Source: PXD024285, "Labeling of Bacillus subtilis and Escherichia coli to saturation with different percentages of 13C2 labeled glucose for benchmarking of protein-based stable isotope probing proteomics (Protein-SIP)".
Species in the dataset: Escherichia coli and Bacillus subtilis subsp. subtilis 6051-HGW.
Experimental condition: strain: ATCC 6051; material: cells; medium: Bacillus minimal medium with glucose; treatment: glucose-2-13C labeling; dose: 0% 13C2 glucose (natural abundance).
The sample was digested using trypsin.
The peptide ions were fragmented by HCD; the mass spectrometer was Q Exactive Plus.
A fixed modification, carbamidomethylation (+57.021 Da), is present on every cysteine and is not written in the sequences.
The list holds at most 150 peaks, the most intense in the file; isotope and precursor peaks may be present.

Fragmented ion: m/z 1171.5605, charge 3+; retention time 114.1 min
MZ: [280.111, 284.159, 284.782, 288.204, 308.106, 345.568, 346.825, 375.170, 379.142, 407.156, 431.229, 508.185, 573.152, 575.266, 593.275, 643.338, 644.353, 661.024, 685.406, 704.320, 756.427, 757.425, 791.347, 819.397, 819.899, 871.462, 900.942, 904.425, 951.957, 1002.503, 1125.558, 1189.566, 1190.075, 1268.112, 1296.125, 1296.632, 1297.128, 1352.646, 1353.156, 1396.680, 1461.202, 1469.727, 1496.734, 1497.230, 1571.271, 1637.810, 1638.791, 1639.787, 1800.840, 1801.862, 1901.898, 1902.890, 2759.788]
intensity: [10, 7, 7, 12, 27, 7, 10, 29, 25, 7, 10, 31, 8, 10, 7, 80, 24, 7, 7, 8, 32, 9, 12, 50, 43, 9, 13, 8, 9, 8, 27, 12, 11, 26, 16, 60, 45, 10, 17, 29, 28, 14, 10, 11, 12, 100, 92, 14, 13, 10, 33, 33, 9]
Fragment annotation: 288.204 = y2+, 643.338 = y5+, 756.427 = y6+, 871.462 = y7+, 1002.503 = y8+, 1469.727 = y12+, 1637.810 = y14+, 819.397 = y14++, 1800.840 = y15+, 900.942 = y15++, 1901.898 = y16+, 1189.566 = y20++, 1296.125 = y23++, 1352.646 = y24++, 375.170 = b3+, 593.275 = b5+, 575.266 = b5-H2O+, 704.320 = b6-H2O+, 791.347 = b7-H2O+, 904.425 = b8-H2O+, 280.111 = internal CF-CO, 308.106 = internal CF, 379.142 = internal CFA, 508.185 = internal CFAE, 757.425 = y6+ isotope, 819.899 = y14++ isotope, 1190.075 = y20++ isotope, 1353.156 = y24++ isotope, 1902.890 = y16+ isotope
Candidate: TICFAESLGGVESFITYPATQTHMDIPEEIR, probability 90%
Modified residues: only the fixed ones
Elemental formula: C155H238N38O51S2
Monoisotopic mass: 3511.6640 Da
Precursor error: -1.2 ppm
Bond coverage: 14 of 30
Protein match: Cystathionine gamma-synthase/O-acetylhomoserine (thiol)-lyase (metI, O31631)
Species: Bacillus subtilis